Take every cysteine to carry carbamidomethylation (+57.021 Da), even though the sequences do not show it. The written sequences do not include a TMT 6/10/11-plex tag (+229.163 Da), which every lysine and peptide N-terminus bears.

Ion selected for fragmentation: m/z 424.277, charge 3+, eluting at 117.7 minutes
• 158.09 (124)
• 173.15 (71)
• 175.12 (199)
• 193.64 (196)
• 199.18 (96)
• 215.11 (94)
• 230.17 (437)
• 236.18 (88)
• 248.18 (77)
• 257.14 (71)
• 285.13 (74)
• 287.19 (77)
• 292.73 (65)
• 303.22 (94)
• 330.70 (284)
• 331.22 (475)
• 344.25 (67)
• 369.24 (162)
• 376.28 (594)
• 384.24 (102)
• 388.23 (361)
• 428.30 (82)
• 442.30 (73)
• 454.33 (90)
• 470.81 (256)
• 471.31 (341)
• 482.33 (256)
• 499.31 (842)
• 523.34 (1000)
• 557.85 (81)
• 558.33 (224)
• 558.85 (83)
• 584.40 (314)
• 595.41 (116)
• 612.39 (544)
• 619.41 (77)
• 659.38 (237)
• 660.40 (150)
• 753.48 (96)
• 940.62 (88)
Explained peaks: 158.09 y1-NH3, 175.12 y1, 193.64 b1(2+), 215.11 y2-NH3, 230.17 tag ion, 388.23 y4, 442.30 b6(2+), 470.81 b7(2+), 482.33 b2-NH3, 558.33 y6, 595.41 b3-NH3, 659.38 y7, 753.48 b5-NH3, 940.62 b7
Peptide: RLITGLGVGR
Match confidence: very strong, 99%
Mods: only the fixed ones; Elemental formula: C53[13C]4H104N17[15N]O14; Matched intensity: 31%; Bond coverage: 6 of 9; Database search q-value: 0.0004; From protein: Myb-binding protein 1A (MYBBP1A, Q9BQG0); Protein positions: 76-85; Species: Homo sapiens; Stretches of unproven order: G5-L6, V8-G9

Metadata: Organism of origin: Homo sapiens. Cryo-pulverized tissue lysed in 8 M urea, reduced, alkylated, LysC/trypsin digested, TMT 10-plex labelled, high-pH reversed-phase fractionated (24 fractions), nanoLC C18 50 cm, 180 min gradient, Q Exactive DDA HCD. The sample: material: lung tissue; clinical group: never-smoker lung adenocarcinoma without EGFR or ALK alteration; extract: tryptic peptides, high-pH reversed-phase fraction, global proteome; fraction: 22. Enzymatic digestion was performed using trypsin. MS/MS on Q Exactive, fragmentation by HCD.